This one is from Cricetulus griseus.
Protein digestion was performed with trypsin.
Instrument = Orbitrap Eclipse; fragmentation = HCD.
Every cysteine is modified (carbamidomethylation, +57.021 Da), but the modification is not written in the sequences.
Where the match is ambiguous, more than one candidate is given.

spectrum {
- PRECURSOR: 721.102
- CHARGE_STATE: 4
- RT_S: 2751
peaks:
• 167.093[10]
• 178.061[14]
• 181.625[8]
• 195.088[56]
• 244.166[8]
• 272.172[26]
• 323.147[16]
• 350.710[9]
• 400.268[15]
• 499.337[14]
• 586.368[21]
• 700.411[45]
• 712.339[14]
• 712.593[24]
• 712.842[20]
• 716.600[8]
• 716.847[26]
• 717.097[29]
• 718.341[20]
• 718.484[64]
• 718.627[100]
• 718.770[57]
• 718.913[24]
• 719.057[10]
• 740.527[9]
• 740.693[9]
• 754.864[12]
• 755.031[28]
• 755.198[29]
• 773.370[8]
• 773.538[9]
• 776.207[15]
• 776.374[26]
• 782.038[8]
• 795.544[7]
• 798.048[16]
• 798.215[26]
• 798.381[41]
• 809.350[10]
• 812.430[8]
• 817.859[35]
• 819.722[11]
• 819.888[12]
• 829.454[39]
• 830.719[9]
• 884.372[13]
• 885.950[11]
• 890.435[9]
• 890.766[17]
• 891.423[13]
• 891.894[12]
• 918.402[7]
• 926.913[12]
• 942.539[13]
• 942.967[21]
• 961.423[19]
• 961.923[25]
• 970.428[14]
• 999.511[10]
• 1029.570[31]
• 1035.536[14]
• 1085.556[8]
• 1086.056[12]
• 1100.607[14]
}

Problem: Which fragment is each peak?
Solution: 195.09 b2 | 700.41 y6 | 829.45 y7 | 817.86 b16(2+) | 1029.57 y9 | 717.10 parent-NH3(4+) 13C | 272.17 y2 | 716.85 parent-NH3(4+) | 961.92 b19-NH3(2+) | 942.97 y17(2+) | 586.37 y5 | 961.42 b19-H2O(2+) | 323.15 b3 | 400.27 y3 | 499.34 y4 | 1100.61 y10 | 970.43 b19(2+) | 942.54 y8 | 884.37 b9 | 1086.06 y20(2+) 13C | 926.91 b18(2+) | 885.95 y16(2+) | 999.51 y18(2+) | 167.09 a2 | 809.35 b16-NH3(2+) | 350.71 y6(2+) | 716.60 parent-H2O(4+) | 1085.56 y20(2+) | 812.43 y7-NH3 | 918.40 b18-NH3(2+)

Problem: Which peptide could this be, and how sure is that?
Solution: GHQNGSMTAINGHTNNFASLENSVKPR (0.99)